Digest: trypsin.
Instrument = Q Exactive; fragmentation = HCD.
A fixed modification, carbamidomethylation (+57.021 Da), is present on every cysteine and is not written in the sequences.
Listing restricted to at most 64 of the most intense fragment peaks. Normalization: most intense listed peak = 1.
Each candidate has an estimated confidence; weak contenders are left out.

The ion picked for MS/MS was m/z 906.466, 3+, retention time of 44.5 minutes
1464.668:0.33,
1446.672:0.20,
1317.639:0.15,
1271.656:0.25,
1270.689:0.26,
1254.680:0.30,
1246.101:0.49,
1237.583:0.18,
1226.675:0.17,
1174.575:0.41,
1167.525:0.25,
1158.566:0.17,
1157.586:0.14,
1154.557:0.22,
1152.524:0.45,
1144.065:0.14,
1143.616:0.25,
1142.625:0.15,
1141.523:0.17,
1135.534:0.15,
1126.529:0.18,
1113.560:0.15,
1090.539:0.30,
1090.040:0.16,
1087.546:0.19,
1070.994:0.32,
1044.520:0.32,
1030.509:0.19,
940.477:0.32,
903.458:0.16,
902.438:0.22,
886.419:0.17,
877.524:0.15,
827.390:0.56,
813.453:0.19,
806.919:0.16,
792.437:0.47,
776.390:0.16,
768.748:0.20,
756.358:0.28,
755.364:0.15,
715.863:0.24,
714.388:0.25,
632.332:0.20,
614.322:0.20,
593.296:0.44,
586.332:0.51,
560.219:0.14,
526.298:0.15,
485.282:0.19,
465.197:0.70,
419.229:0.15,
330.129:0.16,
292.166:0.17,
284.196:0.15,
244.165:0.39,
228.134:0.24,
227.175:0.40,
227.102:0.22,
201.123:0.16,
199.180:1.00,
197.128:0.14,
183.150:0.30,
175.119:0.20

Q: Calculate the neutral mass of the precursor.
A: Evaluating 3 × (m/z − 1.00728) gives 2716.376 Da.

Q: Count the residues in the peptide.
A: 23 residues long.

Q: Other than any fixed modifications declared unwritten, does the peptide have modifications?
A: Modifications to report: none.

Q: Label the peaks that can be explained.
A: y4 at 465.197 | y5 at 593.296 | y6 at 756.358 | y7 at 827.390 | y8 at 940.477 | y9 at 1087.546 | y10 at 1174.575 | y19(2+) at 1144.065 | y21(2+) at 1246.101 | b2 at 227.175 | b3 at 284.196 | b10 at 1142.625 | b11 at 1270.689 | b12(2+) at 715.863 | y21-NH3(2+) at 1237.583 | b14-H2O(2+) at 806.919 | a2 at 199.180 | internal SFIA at 419.229

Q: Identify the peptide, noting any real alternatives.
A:
#1 IIGFDNVRQVQCISFIAYKPEGY (confidence 99%)